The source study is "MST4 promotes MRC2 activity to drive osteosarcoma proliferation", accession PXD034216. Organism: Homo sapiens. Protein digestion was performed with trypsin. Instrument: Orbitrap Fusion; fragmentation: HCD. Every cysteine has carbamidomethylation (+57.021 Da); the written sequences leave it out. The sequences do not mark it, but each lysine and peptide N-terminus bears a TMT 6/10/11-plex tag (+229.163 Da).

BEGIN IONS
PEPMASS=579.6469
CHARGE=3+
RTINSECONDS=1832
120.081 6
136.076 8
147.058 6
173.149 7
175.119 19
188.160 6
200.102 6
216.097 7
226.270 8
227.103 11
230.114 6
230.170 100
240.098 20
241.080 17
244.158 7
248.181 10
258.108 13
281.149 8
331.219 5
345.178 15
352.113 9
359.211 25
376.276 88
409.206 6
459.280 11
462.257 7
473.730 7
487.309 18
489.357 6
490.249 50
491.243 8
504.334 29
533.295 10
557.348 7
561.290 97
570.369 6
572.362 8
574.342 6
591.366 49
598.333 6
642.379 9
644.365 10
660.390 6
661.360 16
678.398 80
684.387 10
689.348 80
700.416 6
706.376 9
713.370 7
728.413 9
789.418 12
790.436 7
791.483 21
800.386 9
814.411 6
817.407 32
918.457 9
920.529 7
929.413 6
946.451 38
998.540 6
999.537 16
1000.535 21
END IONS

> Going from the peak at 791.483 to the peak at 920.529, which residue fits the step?
Gap: 129.046 | Match: glutamate (E) | Residue mass: 129.043

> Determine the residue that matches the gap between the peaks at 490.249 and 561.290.
Observed difference: 71.041. Matching residue: alanine (A). Residue mass: 71.037.

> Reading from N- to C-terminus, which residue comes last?
The residue is lysine (K).

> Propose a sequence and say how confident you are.
EMAQQELSSQK - 0.99

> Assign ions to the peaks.
200.102 → internal AQ
216.097 → internal SQ
230.114 → internal QE-CO
230.170 → cleaved tag
240.098 → internal QE-H2O
244.158 → y2-NH3^2+
258.108 → internal QE
331.219 → a1
359.211 → b1
376.276 → y1
462.257 → a2
487.309 → y2-NH3
490.249 → b2
504.334 → y2
533.295 → a3
561.290 → b3
574.342 → y3-NH3
591.366 → y3
660.390 → y4-H2O
678.398 → y4
689.348 → b4
791.483 → y5
800.386 → b5-NH3
817.407 → b5
918.457 → a6
920.529 → y6
946.451 → b6

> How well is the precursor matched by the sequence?
Against the calculated m/z of 579.6466, the error is +0.5 ppm.